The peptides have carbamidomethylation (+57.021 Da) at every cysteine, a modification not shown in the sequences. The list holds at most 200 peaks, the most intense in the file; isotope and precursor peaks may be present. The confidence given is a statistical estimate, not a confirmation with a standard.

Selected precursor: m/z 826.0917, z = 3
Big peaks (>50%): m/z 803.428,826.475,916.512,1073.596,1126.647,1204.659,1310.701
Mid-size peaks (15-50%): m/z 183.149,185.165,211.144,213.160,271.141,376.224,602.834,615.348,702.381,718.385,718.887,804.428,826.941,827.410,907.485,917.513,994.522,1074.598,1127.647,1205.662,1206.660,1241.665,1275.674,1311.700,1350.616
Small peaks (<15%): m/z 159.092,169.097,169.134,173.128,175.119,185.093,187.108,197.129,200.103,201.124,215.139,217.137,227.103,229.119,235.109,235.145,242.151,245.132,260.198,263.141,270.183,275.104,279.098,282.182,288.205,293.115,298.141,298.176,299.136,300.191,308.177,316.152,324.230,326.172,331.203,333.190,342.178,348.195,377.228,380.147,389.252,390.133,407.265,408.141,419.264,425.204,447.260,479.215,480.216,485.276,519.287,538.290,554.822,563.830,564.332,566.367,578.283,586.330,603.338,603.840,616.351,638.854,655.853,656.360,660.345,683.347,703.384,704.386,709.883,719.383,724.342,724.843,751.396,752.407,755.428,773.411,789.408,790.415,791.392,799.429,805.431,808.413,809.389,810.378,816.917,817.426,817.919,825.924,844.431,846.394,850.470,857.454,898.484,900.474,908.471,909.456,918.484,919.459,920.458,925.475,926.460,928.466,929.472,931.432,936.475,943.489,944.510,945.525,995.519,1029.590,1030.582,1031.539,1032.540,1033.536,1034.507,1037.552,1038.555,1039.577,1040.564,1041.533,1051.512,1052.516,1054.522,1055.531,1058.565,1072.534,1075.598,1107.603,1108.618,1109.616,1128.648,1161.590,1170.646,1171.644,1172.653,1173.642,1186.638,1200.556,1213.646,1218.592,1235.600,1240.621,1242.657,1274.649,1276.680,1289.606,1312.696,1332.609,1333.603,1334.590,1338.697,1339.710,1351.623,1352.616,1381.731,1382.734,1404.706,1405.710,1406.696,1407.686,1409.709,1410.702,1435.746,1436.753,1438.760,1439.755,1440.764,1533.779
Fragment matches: 169.10 (b2-H2O), 175.12 (y1), 187.11 (b2), 282.18 (b3-H2O), 288.21 (y2), 300.19 (b3), 308.18 (y5(2+)), 324.23 (int. PLL), 326.17 (int. DPL), 389.25 (y3), 390.13 (int. EYD-H2O), 408.14 (int. EYD), 485.28 (b5), 554.82 (y10-H2O(2+)), 563.83 (y10(2+)), 564.33 (y10(2+)+i), 615.35 (y5), 616.35 (y5+i), 702.38 (y6), 703.38 (y6+i), 704.39 (y6+2i), 803.43 (y7), 804.43 (y7+i), 805.43 (y7+2i), 808.41 (y14-NH3(2+)), 816.92 (y14(2+)), 817.43 (y14(2+)+i), 844.43 (b9), 916.51 (y8), 917.51 (y8+i), 925.48 (b10-H2O), 926.46 (b10-NH3), 943.49 (b10), 1029.59 (y9), 1054.52 (b11-H2O), 1072.53 (b11), 1126.65 (y10), 1127.65 (y10+i), 1128.65 (y10+2i), 1235.60 (b12), 1241.67 (y11), 1332.61 (b13-H2O), 1333.60 (b13-NH3), 1350.62 (b13), 1351.62 (b13+i), 1352.62 (b13+2i), 1533.78 (y13)
Top candidate: VSLANSNGTVEYDPLLTSPETLR
Certainty: 0.99
Not ruled out: none
Mods: none
Chemical formula: C107H174N28O39
Monoisotopic mass: 2475.2493 Da
Precursor mass error: +1.6 ppm
Matched intensity: 32%
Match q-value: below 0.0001
Organism: Homo sapiens

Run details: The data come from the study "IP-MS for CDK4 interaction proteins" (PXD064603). Biological source: Homo sapiens. Flag immunoprecipitation-mass spectrometry was used to find proteins that interact with CDK4, seeking deubiquitinases that control CDK4 stability. HEK-293T cells were transfected with Flag-tagged CDK4 or an empty Flag vector and the anti-Flag pull-downs were compared. The sample: strain: HEK-293T; material: cells; genotype: Flag-CDK4 overexpression; treatment: anti-Flag immunoprecipitation; time: 48 h after transfection; extract: Flag M2-agarose pull-down, SDS-PAGE. Proteins were cut into peptides with trypsin. The instrument in this experiment was Orbitrap Fusion Lumos; ions were fragmented by HCD.